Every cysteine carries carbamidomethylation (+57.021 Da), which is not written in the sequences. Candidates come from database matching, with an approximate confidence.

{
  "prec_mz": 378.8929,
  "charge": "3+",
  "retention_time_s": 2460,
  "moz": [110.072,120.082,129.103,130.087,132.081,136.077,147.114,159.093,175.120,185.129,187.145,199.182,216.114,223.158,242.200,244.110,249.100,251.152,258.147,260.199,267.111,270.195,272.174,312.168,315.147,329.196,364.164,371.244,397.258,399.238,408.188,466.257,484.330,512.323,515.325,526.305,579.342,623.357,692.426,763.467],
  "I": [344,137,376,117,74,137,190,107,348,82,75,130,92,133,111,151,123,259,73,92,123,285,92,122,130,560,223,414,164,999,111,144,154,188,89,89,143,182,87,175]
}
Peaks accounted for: 175.12 -> y1, 329.20 -> y3, 466.26 -> y4, 579.34 -> y5, 692.43 -> y6, 763.47 -> y7, 312.17 -> y3-NH3, 315.15 -> int(GWA), 110.07 -> H immonium, 159.09 -> W immonium
Putative peptide: KGWALLHPGR (confident)
Monoisotopic mass: 1133.6458 Da
Precursor mass error: +9.7 ppm
Share of listed intensity explained: 28%
Cleavages seen: 6 of 9
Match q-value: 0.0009
Protein: Multifunctional procollagen lysine hydroxylase and glycosyltransferase LH3 (PLOD3, O60568)
Location: 705-714
Observed mass: 1133.657 Da

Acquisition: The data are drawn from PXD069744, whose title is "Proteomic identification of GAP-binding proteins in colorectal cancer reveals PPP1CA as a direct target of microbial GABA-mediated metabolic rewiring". This one is from Homo sapiens. Conditions of this sample: strain: RKO; material: cell lysate; health: colorectal cancer; treatment: glyceraldehyde 3-phosphate. The proteins were cleaved with trypsin. Fragment spectra were generated by HCD and measured on Orbitrap Fusion Lumos.